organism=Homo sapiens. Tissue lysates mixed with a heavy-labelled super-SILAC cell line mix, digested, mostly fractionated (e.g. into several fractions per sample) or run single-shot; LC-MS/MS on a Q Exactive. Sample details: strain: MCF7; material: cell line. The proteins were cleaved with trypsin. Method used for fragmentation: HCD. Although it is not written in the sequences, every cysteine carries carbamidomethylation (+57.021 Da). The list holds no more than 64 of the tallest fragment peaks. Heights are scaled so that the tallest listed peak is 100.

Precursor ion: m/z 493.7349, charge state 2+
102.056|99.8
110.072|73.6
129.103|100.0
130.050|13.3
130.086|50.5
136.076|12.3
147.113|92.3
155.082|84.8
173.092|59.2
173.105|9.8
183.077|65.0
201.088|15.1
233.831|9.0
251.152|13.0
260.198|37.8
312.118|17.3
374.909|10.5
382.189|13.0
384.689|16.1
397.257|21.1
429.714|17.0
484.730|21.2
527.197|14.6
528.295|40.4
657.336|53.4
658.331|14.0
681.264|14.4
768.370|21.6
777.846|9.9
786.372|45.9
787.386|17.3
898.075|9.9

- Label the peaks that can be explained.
  102.056	a1
110.072	imm. H
129.103	y1-H2O
130.086	y1-NH3
147.113	y1
173.092	a2
183.077	b2-H2O
201.088	b2
251.152	int HI
260.198	y2
312.118	b3-H2O
382.189	int MHI
384.689	y6-H2O^2
397.257	y3
484.730	precursor-H2O^2
527.197	int EEMH
528.295	y4
657.336	y5
768.370	y6-H2O
786.372	y6

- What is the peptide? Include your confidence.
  {"EAEEMHIK": 0.99}

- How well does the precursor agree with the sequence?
  Calc. m/z 493.7342, error +1.4 ppm.